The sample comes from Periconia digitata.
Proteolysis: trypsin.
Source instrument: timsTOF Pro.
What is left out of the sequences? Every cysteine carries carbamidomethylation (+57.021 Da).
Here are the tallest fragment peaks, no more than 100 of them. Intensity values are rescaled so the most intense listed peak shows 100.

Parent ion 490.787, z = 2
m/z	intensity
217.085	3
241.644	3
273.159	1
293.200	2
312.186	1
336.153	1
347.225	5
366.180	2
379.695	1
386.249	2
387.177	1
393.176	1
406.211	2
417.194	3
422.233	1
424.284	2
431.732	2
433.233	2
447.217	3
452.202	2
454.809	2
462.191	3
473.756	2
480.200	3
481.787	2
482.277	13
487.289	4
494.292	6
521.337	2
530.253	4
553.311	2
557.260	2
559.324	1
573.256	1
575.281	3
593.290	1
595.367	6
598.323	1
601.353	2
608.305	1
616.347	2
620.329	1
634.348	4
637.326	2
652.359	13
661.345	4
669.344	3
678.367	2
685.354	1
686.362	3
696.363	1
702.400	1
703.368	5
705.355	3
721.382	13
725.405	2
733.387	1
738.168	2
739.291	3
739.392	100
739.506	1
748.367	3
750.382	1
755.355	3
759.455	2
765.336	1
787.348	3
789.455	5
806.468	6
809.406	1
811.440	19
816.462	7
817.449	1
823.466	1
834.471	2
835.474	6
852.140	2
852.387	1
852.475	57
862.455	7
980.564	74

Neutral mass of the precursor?
With 1.00728 as the proton mass, (m/z − 1.00728) × 2 = 979.559 Da.

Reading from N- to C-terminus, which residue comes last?
It is lysine (K).

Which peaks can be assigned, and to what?
  347.225 y3 +SIK
  494.292 y4 +F
  652.359 y6 +GT
  739.392 y7 +S
  852.475 y8 +I
  487.289 b5
  634.348 b6 +F
  721.382 b7 +S
  834.471 b8 +I
  312.186 b3-NH3
  616.347 b6-H2O
  703.368 b7-H2O
  816.462 b8-H2O
  817.449 b8-NH3
  806.468 a8
  481.787 parent-H2O(2+)
  482.277 parent-NH3(2+)
  980.564 parent
  336.153 TFS internal
  393.176 SGTF internal

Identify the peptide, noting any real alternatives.
KISGTFSIK
Assignment confidence: almost certain, 99%

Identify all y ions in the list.
y3, y4, y6, y7 and y8.

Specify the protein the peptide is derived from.
Uncharacterized protein (PDIGIT_LOCUS11428, A0A9W4XRT3), residues 88 to 96.

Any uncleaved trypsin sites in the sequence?
Yes: after K1 (1 in all).